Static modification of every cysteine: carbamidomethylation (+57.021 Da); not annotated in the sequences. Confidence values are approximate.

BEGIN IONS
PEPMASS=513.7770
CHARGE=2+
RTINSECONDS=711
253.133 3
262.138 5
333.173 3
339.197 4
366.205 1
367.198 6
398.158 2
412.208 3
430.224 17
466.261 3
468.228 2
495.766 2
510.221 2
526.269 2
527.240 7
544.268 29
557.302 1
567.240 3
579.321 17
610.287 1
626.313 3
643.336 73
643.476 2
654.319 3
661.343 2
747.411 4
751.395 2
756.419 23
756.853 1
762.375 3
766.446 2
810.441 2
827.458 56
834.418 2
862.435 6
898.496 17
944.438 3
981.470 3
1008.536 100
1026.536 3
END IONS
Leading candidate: QAAIVNPADK
Certainty: very high, 99%
Error: -10.8 ppm; Bond coverage: 8 of 9; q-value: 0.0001; Protein: NADH:ubiquinone oxidoreductase 30kDa subunit domain-containing protein (PDIGIT_LOCUS3406, A0A9W4XRR6); Protein positions: 60-69
Peak labels:
643.34,y6
827.46,y8
544.27,y5
756.42,y7
430.22,y4
579.32,b6-H2O
898.50,y9
527.24,y5-NH3
367.20,b4-NH3
862.44,b9-H2O
262.14,y2
747.41,b8-H2O
466.26,b5-NH3
333.17,y3
626.31,y6-NH3
366.21,b4-H2O

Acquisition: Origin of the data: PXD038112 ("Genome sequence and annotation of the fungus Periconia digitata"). organism=Periconia digitata. The peptides result from digestion with trypsin. Acquisition was done on timsTOF Pro.